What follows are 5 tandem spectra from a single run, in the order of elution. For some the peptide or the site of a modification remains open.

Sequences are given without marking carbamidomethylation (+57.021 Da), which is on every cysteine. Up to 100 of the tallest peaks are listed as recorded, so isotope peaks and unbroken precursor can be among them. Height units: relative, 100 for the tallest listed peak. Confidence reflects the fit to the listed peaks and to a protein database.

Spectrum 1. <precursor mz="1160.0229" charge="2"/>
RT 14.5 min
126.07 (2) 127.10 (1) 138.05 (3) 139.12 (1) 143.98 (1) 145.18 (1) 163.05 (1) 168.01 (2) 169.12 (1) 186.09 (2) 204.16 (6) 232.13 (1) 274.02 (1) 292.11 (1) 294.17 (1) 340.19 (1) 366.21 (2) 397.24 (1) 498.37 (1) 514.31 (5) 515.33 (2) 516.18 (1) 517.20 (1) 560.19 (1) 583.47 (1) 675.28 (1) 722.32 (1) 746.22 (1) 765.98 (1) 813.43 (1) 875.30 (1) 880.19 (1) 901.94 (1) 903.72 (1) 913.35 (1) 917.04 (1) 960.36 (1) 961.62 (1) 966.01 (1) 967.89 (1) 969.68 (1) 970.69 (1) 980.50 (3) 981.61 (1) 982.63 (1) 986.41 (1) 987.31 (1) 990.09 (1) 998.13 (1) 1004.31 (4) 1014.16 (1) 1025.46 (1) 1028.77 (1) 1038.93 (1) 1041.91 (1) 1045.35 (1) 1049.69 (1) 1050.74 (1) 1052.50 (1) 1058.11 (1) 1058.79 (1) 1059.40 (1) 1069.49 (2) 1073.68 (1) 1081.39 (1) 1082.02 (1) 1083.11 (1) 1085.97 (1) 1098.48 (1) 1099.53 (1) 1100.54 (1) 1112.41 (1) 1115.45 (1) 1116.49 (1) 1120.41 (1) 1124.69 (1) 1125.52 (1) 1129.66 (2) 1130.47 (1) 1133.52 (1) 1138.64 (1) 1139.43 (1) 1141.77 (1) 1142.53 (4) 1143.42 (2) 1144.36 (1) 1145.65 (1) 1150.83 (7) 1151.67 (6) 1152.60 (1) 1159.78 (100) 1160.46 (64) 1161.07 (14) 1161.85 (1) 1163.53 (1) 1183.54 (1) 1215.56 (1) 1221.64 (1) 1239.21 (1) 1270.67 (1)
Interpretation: MAHGYGEESEEERGLEPGKGR isolated at M+1 (prob. 80%); alternatively MAHGYGEESEEER[+0.9840]GLEPGKGR (prob. 10%)
A deamidated peptide is hard to tell from a heavier isotope of the unmodified one.
Ion assignments under the best match: 232.13 y2, 514.31 y5, 813.43 y8, 969.68 y9, 1098.48 y10, 990.09 y18++, 340.19 b3, 397.24 b4, 560.19 b5, 746.22 b7, 875.30 b8, 1049.69 y19-H2O++, 1150.83 parent-H2O++, 515.33 y5 isotope, 970.69 y9 isotope

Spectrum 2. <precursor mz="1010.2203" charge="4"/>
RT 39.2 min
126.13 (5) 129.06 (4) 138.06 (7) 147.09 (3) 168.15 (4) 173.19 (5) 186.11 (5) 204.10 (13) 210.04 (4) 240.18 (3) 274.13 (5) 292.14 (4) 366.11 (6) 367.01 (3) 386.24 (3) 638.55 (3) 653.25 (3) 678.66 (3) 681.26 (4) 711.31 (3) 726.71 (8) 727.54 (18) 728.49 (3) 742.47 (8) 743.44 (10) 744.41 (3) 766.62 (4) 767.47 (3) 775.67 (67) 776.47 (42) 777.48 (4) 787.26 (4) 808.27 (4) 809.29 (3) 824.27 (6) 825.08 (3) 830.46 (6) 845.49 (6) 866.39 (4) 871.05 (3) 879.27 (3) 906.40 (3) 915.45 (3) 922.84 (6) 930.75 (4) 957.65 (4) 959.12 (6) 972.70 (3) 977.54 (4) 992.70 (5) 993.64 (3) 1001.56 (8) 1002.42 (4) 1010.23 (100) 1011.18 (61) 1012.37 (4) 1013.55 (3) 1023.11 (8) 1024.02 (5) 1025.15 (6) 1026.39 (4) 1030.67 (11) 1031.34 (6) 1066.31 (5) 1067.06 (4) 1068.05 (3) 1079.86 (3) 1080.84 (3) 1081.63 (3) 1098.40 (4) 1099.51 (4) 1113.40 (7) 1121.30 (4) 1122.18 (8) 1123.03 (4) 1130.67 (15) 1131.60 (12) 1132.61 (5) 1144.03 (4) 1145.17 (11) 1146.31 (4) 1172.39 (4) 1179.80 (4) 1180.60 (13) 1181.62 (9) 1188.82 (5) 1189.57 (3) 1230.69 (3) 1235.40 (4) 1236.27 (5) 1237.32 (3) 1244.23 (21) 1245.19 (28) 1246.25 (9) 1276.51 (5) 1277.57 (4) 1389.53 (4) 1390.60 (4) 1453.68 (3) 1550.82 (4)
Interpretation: SLPMDHPDSSQHGPPFEGQSQVQPPPSQ[+0.9840]EATPLQQEK isolated at M+1 (prob. 55%); alternatively SLPMDHPDSSQ[+0.9840]HGPPFEGQSQVQPPPSQEATPLQ[+0.9840]QEK (prob. 10%); alternatively SLPMDHPDSSQ[+0.9840]HGPPFEGQSQVQPPPSQ[+0.9840]EATPLQQEK (prob. 5%)
Ion assignments under the best match: 147.09 y1, 742.47 y6, 1453.68 y13, 727.54 y13++, 1550.82 y14, 775.67 y14++, 1276.51 y23++, 681.26 b6, 959.12 b18++, 1023.11 b19++, 1066.31 b20++, 1130.67 b21++, 1244.23 b23++, 129.06 y1-H2O, 386.24 y3-H2O, 1145.17 y21-H2O++, 173.19 a2

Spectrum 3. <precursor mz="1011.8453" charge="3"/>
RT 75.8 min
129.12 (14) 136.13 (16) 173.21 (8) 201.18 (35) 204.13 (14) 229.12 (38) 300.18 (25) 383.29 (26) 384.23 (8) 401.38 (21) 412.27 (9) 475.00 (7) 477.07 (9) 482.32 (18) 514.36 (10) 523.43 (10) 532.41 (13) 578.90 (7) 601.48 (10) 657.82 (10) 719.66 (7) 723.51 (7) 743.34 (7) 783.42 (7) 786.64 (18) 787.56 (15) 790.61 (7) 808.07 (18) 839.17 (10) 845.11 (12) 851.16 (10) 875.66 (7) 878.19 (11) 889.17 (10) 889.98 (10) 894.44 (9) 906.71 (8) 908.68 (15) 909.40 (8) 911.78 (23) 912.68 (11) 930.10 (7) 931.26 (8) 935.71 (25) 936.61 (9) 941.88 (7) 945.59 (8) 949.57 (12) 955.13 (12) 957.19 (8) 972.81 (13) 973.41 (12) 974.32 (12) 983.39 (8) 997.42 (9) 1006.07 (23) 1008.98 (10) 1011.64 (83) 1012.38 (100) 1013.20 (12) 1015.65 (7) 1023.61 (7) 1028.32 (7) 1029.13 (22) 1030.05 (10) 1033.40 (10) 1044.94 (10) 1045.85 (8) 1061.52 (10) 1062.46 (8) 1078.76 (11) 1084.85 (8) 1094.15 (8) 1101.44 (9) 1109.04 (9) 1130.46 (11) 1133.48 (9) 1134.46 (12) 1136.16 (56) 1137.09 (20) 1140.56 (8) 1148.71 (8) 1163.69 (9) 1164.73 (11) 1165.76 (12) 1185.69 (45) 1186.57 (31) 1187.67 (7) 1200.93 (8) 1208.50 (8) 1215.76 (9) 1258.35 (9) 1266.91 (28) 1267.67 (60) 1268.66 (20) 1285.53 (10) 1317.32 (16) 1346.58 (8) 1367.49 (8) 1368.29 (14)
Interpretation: DLATVYVDVLKDSGRDYVSQFEGSALGK isolated at M+1 (prob. 90%)
Chemical formula: C134H210N34O46; Explained intensity: 33%; Cleavages seen: 15 of 27
Ion assignments: 204.13 y2, 532.41 y6, 1023.61 y10, 1285.53 y12, 851.16 y16++, 908.68 y17++, 972.81 y18++, 1029.13 y19++, 1078.76 y20++, 1136.16 y21++, 1185.69 y22++, 1266.91 y23++, 1367.49 y25++, 911.78 y25+++, 935.71 y26+++, 229.12 b2, 300.18 b3, 401.38 b4, 129.12 y1-H2O, 383.29 b4-H2O, 482.32 b5-H2O, 201.18 a2, 136.13 imm. Y, 384.23 b4-H2O isotope

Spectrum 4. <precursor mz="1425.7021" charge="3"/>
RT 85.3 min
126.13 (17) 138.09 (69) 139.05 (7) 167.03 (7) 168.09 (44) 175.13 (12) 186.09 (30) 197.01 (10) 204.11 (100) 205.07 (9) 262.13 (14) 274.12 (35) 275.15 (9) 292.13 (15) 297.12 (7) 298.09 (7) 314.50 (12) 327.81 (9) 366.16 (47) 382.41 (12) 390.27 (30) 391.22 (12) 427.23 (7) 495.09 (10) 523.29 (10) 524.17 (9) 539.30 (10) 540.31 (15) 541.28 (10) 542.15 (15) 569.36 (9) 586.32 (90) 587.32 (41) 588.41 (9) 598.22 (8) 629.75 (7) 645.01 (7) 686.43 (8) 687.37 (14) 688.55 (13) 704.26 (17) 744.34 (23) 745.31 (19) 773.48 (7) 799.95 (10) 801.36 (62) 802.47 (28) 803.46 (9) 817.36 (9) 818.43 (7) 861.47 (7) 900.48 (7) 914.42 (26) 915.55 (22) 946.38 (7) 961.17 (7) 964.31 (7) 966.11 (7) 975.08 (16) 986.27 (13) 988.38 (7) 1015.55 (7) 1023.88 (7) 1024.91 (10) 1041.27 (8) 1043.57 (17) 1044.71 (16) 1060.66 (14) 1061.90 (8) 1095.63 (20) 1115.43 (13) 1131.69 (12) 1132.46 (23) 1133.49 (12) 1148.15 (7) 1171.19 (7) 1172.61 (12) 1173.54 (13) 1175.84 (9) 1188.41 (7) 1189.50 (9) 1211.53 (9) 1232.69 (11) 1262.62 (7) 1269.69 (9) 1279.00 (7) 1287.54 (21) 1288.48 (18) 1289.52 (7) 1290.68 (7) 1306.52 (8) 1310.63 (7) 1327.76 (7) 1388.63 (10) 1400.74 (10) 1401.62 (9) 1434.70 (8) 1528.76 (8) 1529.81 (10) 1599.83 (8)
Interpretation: QGQIIYNWQ[+0.9840]GAQSTQDEVAASAILTAQLDEELGGTPVQSR isolated at M+1 (prob. 80%)
Ion assignments: 175.13 y1, 262.13 y2, 390.27 y3, 586.32 y5, 687.37 y6, 744.34 y7, 801.36 y8, 914.42 y9, 1043.57 y10, 1172.61 y11, 1287.54 y12, 1400.74 y13, 1528.76 y14, 1599.83 y15, 186.09 b2, 427.23 b4, 540.31 b5, 817.36 b7, 1132.46 b9, 1189.50 b10, 1388.63 b12, 975.08 b17++, 1095.63 b20++, 1434.70 y28-H2O++, 168.09 b2-H2O, 297.12 b3-NH3, 523.29 b5-NH3, 587.32 y5 isotope, 802.47 y8 isotope, 1133.49 b9 isotope, 1288.48 y12 isotope, 1401.62 y13 isotope

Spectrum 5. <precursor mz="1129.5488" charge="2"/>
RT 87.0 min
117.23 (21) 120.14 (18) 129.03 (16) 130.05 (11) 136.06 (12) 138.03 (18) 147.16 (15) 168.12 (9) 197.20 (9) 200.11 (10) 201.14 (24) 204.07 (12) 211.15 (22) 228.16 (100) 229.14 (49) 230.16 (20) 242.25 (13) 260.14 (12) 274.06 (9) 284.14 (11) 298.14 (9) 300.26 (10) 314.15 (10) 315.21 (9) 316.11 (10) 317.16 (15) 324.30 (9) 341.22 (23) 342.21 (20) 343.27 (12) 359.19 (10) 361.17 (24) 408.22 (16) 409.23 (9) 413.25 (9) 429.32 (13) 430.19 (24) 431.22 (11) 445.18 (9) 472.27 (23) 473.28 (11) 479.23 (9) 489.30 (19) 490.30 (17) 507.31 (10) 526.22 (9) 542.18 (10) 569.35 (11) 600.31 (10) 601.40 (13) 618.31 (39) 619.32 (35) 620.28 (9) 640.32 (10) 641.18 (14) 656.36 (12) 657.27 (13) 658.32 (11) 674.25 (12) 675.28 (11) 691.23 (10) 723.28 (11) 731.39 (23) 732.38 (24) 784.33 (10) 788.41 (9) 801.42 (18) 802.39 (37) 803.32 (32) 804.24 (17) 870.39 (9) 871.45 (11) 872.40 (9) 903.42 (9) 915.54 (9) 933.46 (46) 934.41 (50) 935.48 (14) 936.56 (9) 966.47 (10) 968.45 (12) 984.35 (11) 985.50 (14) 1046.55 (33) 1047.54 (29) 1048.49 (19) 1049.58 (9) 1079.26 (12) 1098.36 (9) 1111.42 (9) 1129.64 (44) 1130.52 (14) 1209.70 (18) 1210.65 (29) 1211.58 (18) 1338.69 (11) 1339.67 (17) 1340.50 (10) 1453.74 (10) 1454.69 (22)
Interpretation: VQ[+0.9840]LSNDFDEYIMAIEQTIK (prob. 50%); alternatively VQLSN[+0.9840]DFDEYIMAIEQTIK (prob. 15%); alternatively VQLSNDFDEYIMAIEQ[+0.9840]TIK (prob. 15%)
Localization is not certain.
Ion assignments under the best match: 147.16 y1, 260.14 y2, 361.17 y3, 489.30 y4, 618.31 y5, 731.39 y6, 802.39 y7, 933.46 y8, 1046.55 y9, 1209.70 y10, 1338.69 y11, 1453.74 y12, 342.21 b3, 429.32 b4, 129.03 y1-H2O, 472.27 y4-NH3, 600.31 y5-H2O, 211.15 b2-H2O, 526.22 b5-NH3, 640.32 b6-H2O, 641.18 b6-NH3, 903.42 b8-NH3, 201.14 a2, 314.15 a3, 915.54 y15++ or y8-H2O, 120.14 imm. F, 136.06 imm. Y

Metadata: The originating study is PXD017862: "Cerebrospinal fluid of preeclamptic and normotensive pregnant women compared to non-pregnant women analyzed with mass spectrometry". The sample material stems from Homo sapiens. Conditions of this sample: material: cerebrospinal fluid. The proteins underwent trypsin digestion. Setup: Orbitrap Fusion Lumos, HCD. MS2 resolution: low (0.5 m/z tolerance).